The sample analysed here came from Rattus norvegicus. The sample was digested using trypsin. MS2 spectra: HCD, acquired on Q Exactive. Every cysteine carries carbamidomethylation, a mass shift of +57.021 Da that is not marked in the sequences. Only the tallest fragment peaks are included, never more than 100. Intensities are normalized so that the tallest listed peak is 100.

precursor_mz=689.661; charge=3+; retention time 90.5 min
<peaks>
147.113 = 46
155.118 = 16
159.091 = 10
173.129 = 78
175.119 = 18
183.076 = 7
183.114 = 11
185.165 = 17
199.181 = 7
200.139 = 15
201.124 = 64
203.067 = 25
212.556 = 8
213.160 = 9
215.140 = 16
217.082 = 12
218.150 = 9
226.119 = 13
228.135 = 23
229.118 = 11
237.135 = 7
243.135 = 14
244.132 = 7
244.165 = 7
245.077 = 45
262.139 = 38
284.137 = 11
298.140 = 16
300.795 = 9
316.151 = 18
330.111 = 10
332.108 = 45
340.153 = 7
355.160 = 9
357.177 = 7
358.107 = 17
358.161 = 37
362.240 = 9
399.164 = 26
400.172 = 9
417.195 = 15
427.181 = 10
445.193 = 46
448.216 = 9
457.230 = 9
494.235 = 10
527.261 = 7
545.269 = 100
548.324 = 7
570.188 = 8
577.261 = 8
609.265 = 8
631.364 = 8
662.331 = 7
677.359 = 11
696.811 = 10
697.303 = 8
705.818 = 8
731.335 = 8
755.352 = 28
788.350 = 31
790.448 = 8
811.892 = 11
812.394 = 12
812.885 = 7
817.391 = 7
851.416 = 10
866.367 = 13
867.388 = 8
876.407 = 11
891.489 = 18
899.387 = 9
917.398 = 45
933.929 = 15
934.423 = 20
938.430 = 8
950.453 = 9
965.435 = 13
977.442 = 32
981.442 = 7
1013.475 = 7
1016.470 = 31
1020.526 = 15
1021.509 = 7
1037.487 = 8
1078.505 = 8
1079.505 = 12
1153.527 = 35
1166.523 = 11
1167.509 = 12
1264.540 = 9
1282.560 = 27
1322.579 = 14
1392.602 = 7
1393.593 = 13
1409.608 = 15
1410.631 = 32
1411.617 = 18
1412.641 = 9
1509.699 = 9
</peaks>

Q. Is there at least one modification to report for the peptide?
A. None.

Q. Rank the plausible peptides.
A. LSDELVQEHVEGGEPWDK
Confidence in the match: almost certain, 99%

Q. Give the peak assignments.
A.
147.113 → y1
262.139 → y2
448.216 → y3
545.269 → y4
731.335 → y6
788.350 → y7
917.398 → y8
1016.470 → y9
1153.527 → y10
577.261 → y10++
1282.560 → y11
1410.631 → y12
705.818 → y12++
1509.699 → y13
755.352 → y13++
811.892 → y14++
876.407 → y15++
933.929 → y16++
977.442 → y17++
201.124 → b2
316.151 → b3
445.193 → b4
244.132 → y2-H2O
527.261 → y4-H2O
899.387 → y8-H2O
1392.602 → y12-H2O
1393.593 → y12-NH3
696.811 → y12-H2O++
697.303 → y12-NH3++
183.114 → b2-H2O
298.140 → b3-H2O
427.181 → b4-H2O
173.129 → a2
417.195 → a4
185.165 → int. LV-CO
200.139 → int. VQ-CO
203.067 → int. SD
213.160 → int. LV
215.140 → int. EL-CO
217.082 → int. DE-CO
228.135 → int. VQ
229.118 → int. VE
237.135 → int. HV
243.135 → int. EL
245.077 → int. DE
284.137 → int. PW
332.108 → int. SDE
340.153 → int. DEL-H2O
357.177 → int. VQE
358.161 → int. DEL
399.164 → int. PWD
457.230 → int. DELV
494.235 → int. VQEH
159.091 → imm(W)
812.394 → y14++ iso1
934.423 → y16++ iso1